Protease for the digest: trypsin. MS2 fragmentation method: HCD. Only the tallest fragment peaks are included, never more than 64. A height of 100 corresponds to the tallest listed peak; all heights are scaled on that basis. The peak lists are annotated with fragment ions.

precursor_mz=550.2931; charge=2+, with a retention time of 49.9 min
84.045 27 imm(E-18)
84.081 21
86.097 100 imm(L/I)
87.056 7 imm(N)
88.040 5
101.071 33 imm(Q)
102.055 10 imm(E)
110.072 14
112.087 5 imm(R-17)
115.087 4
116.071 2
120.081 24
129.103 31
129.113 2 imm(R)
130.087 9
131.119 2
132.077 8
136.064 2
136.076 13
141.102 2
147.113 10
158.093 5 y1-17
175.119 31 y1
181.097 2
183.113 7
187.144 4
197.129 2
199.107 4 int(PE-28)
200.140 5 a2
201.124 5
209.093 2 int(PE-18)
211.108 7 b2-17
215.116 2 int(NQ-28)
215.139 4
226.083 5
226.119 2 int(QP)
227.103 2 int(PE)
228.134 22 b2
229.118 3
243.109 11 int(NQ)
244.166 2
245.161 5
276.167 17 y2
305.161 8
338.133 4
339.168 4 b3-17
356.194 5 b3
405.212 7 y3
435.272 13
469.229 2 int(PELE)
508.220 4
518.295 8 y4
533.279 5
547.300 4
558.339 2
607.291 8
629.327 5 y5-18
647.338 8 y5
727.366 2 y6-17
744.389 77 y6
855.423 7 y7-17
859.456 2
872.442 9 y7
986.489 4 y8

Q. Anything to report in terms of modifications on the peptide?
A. None.

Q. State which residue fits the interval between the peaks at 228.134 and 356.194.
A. For a gap of 128.060, the match is glutamine (Q), with residue mass 128.059.

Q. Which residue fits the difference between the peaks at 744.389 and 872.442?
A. The step is 128.053; glutamine (Q) has residue mass 128.059 and matches it.

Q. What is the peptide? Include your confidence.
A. INQPELETR
Confidence: very high

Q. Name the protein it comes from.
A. N-acetyltransferase ESCO1 (ESCO1, Q5FWF5), residues 57 to 65.

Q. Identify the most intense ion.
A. Peak at m/z 86.097, assigned imm(L/I): the immonium ion of leucine or isoleucine.

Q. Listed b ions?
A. b2 and b3.

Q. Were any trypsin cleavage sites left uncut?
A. None present.